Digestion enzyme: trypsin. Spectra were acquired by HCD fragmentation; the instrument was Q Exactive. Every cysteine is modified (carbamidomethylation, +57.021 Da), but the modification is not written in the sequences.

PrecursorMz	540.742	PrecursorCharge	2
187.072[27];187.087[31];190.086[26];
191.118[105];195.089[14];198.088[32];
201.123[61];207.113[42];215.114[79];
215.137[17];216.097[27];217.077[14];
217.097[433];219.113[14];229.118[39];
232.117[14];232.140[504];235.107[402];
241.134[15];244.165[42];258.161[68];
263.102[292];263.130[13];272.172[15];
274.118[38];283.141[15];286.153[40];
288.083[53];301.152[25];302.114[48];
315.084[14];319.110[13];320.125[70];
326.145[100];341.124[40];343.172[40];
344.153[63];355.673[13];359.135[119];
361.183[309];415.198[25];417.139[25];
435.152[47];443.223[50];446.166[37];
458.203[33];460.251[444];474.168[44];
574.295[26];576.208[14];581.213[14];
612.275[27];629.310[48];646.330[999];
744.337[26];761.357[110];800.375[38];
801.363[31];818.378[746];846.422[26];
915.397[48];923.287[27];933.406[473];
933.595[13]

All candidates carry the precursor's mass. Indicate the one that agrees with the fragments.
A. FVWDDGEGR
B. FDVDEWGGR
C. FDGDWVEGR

Answer: C
Matches (b and y ions) = 3 for A, 4 for B and 10 for C.

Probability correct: 99%
Peak labels:
* 646.33 = y(5)
* 818.38 = y(7)
* 232.14 = y(2)
* 933.41 = y(8)
* 460.25 = y(4)
* 235.11 = a(2)
* 361.18 = y(3)
* 263.10 = b(2)
* 359.14 = int GDW
* 761.36 = y(6)
* 215.11 = y(2)-NH3
* 320.13 = b(3)
* 258.16 = int WV-CO
* 344.15 = y(3)-NH3
* 201.12 = int VE-CO
* 288.08 = int DGD
* 443.22 = y(4)-NH3
* 629.31 = y(5)-NH3
* 302.11 = b(3)-H2O
* 915.40 = y(8)-H2O
* 435.15 = b(4)
* 286.15 = int WV
* 343.17 = y(3)-H2O
* 229.12 = int VE
* 800.38 = y(7)-H2O
* 458.20 = y(8)-H2O 2+
* 187.07 = int EG
* 744.34 = y(6)-NH3
* 415.20 = int WVE
* 417.14 = b(4)-H2O